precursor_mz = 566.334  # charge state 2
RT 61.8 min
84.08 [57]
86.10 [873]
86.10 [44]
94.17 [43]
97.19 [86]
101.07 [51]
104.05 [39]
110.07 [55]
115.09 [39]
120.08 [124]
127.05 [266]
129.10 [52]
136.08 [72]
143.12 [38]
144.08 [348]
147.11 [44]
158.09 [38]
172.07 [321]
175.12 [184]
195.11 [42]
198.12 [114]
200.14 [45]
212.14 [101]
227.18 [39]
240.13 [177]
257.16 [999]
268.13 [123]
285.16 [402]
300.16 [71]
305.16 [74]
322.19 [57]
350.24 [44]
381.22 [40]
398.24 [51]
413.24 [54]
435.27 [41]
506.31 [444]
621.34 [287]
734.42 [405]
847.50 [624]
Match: (+57.02)-NLLLDALFR, probability 0.80
Annotated peaks:
86.10	immonium L/I
120.08	immonium F
144.08	a1
158.09	y1-NH3
172.07	b1
175.12	y1
227.18	internal LL
257.16	a2
268.13	b2-NH3
285.16	b2
300.16	internal LDA
305.16	y2-NH3
322.19	y2
381.22	b3-NH3
398.24	b3
413.24	internal LLDA
435.27	y3
506.31	y4
621.34	y5
734.42	y6
847.50	y7

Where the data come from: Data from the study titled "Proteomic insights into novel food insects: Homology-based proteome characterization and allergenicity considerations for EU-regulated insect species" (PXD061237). Six edible insect species were profiled by nanoflow LC-MS/MS to build homology-based protein databases and detect allergens. The design compares species rather than treatments. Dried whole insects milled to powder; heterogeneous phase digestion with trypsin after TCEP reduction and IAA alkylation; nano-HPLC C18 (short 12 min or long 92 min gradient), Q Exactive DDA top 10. The sample: material: dried whole insect powder. Peptides were produced with trypsin as the protease. The instrument was Q Exactive HF.